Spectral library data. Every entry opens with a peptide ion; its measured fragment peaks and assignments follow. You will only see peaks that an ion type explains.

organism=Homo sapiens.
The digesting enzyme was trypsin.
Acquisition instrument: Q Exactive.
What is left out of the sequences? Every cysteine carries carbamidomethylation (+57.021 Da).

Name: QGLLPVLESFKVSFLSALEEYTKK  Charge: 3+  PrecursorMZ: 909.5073
mz:101.071 int:6 [a1]
mz:120.081 int:7 [imm. F]
mz:129.102 int:24 [y1-H2O]
mz:130.087 int:2 [y1-NH3]
mz:136.076 int:2 [imm. Y]
mz:147.113 int:5 [y1]
mz:158.093 int:3 [a2]
mz:168.077 int:8 [b2-H2O]
mz:169.061 int:3 [b2-NH3]
mz:169.134 int:17 [internal PV-CO]
mz:186.087 int:24 [b2]
mz:197.129 int:10 [internal PV]
mz:207.112 int:2 [internal SF-CO]
mz:230.150 int:6 [internal TK]
mz:235.109 int:2 [internal SF]
mz:243.134 int:2 [internal LE]
mz:271.176 int:13 [a3]
mz:275.208 int:6 [y2]
mz:276.172 int:2 [internal FK]
mz:281.161 int:12 [b3-H2O]
mz:282.144 int:14 [b3-NH3]
mz:284.197 int:2 [internal GLL]
mz:299.171 int:100 [b3]
mz:310.212 int:8 [internal LPV]
mz:376.256 int:7 [y3]
mz:384.260 int:8 [a4]
mz:394.245 int:18 [b4-H2O]
mz:395.232 int:8 [b4-NH3]
mz:412.256 int:14 [b4]
mz:439.256 int:8 [internal PVLE]
mz:462.272 int:2 [internal SFKV]
mz:526.291 int:5 [internal PVLES]
mz:539.319 int:8 [y4]
mz:590.364 int:3 [b6-H2O]
mz:591.348 int:5 [b6-NH3]
mz:608.372 int:2 [b6]
mz:647.377 int:2 [b12-H2O²⁺]
mz:647.882 int:2 [b12-H2O²⁺ isotope]
mz:668.362 int:8 [y5]
mz:673.354 int:4 [internal PVLESF]
mz:797.405 int:8 [y6]
mz:821.950 int:2 [y14²⁺]
mz:832.499 int:4 [b8-H2O]
mz:903.507 int:14 [prec-H2O³⁺]
mz:919.523 int:2 [b9-H2O]
mz:939.005 int:4 [y16²⁺]
mz:939.508 int:5 [y16²⁺ isotope]
mz:981.528 int:9 [y8]
mz:994.516 int:2 [y17-H2O²⁺]
mz:1003.526 int:5 [y17²⁺]
mz:1051.566 int:2 [y18-NH3²⁺]
mz:1060.069 int:11 [y18²⁺]
mz:1066.603 int:3 [b10-H2O]
mz:1068.558 int:19 [y9]
mz:1109.615 int:3 [y19²⁺]
mz:1149.135 int:5 [y20-H2O²⁺]
mz:1158.139 int:61 [y20²⁺]
mz:1181.641 int:10 [y10]
mz:1214.682 int:11 [y21²⁺]
mz:1328.711 int:6 [y11]
mz:1415.742 int:16 [y12]
mz:1514.811 int:9 [y13]
mz:1642.908 int:3 [y14]
Estimated probability: 0.99